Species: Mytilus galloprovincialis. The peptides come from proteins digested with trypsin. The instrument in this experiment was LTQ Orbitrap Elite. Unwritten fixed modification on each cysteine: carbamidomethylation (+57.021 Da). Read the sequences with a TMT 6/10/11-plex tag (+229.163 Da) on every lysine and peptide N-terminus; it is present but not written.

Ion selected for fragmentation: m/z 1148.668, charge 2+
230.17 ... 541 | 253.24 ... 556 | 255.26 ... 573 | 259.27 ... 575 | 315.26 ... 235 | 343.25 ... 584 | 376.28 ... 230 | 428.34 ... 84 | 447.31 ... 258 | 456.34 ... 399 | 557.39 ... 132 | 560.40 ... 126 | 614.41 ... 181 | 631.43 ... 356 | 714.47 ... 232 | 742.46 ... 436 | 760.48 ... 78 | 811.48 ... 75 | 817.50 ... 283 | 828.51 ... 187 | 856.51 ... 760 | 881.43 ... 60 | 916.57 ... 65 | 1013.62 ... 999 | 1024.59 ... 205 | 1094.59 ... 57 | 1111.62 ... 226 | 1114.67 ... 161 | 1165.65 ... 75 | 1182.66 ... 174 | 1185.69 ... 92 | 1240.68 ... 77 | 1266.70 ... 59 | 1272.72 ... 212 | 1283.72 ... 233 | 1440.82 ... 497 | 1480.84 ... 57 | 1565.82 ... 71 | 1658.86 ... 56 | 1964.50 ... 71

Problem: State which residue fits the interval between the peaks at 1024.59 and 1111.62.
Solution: Here the gap is 87.03, a match for serine (S) with its residue mass of 87.03.

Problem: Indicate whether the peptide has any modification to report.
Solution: The answer is no.

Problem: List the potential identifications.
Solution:
  LITGQNPASATPVGEALAK | very high, 99%

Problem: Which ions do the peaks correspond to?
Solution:
ion	m/z
y1	376.28
y2	447.31
y3	560.40
y4	631.43
y5	760.48
y6	817.50
y7	916.57
y8	1013.62
y9	1114.67
y13	1440.82
b1	343.25
b2	456.34
b3	557.39
b4	614.41
b5	742.46
b6	856.51
b8	1024.59
b9	1111.62
b10	1182.66
b11	1283.72
b9-NH3	1094.59
b10-NH3	1165.65
a1	315.26
a2	428.34
a5	714.47
a6	828.51
cleaved tag	230.17

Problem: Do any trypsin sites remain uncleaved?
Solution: Zero missed sites.